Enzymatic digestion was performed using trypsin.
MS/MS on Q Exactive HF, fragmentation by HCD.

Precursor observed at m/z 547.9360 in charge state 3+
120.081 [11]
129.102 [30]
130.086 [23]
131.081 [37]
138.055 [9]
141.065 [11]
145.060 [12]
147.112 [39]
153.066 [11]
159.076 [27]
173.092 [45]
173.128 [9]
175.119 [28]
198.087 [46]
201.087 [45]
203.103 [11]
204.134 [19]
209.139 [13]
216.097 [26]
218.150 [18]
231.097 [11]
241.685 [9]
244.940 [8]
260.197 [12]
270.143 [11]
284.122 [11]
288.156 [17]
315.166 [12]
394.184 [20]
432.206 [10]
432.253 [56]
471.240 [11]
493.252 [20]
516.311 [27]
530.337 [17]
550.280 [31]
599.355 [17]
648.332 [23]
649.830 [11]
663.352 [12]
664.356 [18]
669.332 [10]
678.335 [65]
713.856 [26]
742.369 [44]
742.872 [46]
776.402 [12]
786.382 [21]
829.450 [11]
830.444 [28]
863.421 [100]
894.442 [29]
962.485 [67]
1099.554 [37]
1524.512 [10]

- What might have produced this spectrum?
  1) ASGAGGQHINTTDSAVR (99%)

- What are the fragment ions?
  131.08 is a(2); 141.07 is b(2)-H2O; 159.08 is b(2); 175.12 is y(1); 198.09 is b(3)-H2O; 216.10 is b(3); 432.25 is y(4); 493.25 is internal QHIN; 648.33 is y(6); 649.83 is y(12) 2+; 669.33 is y(13)-H2O 2+; 678.34 is y(13) 2+; 713.86 is y(14) 2+; 742.37 is y(15) 2+; 742.87 is y(15) 2+ isotope; 863.42 is y(8)

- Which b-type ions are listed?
  b2 and b3.

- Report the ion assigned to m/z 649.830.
  m/z: 649.830 | Ion: y(12) 2+ | Description: the last 12 residues (GQHINTTDSAVR), charge 2+

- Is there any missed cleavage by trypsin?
  No, none.